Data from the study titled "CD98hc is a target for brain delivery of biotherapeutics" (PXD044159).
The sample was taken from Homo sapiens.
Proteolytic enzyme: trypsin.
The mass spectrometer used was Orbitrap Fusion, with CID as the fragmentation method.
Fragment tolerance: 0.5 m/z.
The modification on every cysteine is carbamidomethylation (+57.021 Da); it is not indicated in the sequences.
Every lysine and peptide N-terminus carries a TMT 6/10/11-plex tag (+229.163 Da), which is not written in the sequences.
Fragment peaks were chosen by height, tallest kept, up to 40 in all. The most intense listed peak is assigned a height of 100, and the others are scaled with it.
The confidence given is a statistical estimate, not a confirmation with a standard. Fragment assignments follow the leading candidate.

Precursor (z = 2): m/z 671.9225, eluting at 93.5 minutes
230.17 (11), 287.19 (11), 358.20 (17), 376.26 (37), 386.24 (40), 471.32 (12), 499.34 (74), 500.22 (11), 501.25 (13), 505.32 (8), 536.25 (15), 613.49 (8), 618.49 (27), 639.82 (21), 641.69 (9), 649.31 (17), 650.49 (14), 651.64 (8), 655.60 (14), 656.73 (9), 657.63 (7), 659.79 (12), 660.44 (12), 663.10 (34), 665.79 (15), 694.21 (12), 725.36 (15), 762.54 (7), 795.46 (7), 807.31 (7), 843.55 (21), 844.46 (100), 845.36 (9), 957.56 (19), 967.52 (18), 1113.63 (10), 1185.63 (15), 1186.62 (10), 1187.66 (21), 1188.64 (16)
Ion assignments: b1 287.19 | a2 or y1-H2O 358.20 | y1 376.26 | b2 386.24 | a3 471.32 | b3 499.34 | b3 iso1 500.22 | y2 505.32 | y3 618.49 | precursor-H2O^2 663.10 | b5 725.36 | y5 844.46 | y5 iso1 845.36 | y6 957.56 | b7 967.52
First choice: GVIPELEK
P(correct): 99%
Modifications: only the fixed ones; Chemical formula: C56[13C]8H109N11[15N]2O17; Calculated monoisotopic mass: 1341.8273 Da; Bond coverage: 6 of 7; Species: Homo sapiens; Stretches of unproven order: P4-E5